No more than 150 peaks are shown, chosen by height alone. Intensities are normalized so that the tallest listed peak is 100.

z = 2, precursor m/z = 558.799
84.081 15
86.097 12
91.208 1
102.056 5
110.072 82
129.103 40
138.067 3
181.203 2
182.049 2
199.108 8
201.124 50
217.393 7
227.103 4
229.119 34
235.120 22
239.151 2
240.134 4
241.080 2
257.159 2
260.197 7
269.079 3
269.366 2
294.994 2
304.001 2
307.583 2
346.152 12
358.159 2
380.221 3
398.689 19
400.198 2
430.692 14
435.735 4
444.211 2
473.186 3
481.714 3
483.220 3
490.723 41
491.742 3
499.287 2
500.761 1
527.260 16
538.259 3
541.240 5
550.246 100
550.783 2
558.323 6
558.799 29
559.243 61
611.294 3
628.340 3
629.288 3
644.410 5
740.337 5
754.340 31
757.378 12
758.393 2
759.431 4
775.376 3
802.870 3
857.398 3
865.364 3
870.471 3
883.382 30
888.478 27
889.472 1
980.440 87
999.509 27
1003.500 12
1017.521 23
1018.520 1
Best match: VEEDKQQKI
Certainty: firm
PTMs: none | Formula: C47H81N13O18 | Theoretical neutral mass: 1115.5823 Da | Matched intensity: 28% | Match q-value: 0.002 | Source protein: Calcium homeostasis endoplasmic reticulum protein (CHERP, Q8IWX8) | Residues: 252-260 | Taxon: Homo sapiens | Residues whose order the peaks leave open: K5-Q7, K8-I9
Ions assigned: 260.197 y2, 644.410 y5, 759.431 y6, 380.221 y6^2+, 888.478 y7, 1017.521 y8, 229.119 b2, 358.159 b3, 473.186 b4, 857.398 b7, 499.287 y4-17, 870.471 y7-18, 435.735 y7-18^2+, 999.509 y8-18, 201.124 a2, 558.799 precursor^2+, 84.081 imm(K-17), 86.097 imm(L/I), 102.056 imm(E), 1018.520 y8 isotope

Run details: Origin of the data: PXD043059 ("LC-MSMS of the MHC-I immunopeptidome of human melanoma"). The sample was taken from Homo sapiens. The sample: extract: MHC class I immunoprecipitated peptides. The samples were not digested with a protease. The mass spectrometer was orbitrap.